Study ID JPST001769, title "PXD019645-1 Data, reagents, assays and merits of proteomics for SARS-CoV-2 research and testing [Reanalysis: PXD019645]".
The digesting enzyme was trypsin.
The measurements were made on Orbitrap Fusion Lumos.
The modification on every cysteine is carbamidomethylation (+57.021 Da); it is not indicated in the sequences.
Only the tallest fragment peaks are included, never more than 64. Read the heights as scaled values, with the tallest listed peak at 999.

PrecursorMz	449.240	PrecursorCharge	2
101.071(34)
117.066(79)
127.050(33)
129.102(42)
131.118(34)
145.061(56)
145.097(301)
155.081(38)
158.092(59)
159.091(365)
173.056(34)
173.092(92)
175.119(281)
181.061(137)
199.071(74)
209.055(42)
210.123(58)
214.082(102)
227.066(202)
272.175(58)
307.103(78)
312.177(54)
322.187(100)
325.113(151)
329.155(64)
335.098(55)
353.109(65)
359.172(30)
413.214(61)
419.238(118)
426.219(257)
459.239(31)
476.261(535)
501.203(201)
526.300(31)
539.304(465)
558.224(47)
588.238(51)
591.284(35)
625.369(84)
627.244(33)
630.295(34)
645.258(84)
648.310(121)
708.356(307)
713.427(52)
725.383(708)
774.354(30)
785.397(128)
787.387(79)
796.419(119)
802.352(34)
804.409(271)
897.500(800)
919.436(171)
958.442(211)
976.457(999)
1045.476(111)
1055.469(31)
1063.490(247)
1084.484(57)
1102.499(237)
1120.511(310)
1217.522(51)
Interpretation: TAWLNHR
Confidence in the match: 99%
Close rivals: none
Modifications: none
Cleavages seen: 6 of 6
Ions assigned: 175.12 -> y(1) | 312.18 -> y(2) | 426.22 -> y(3) | 539.30 -> y(4) | 725.38 -> y(5) | 796.42 -> y(6) | 173.09 -> b(2) | 359.17 -> b(3) | 158.09 -> y(1)-NH3 | 708.36 -> y(5)-NH3 | 155.08 -> b(2)-H2O | 145.10 -> a(2) | 159.09 -> imm W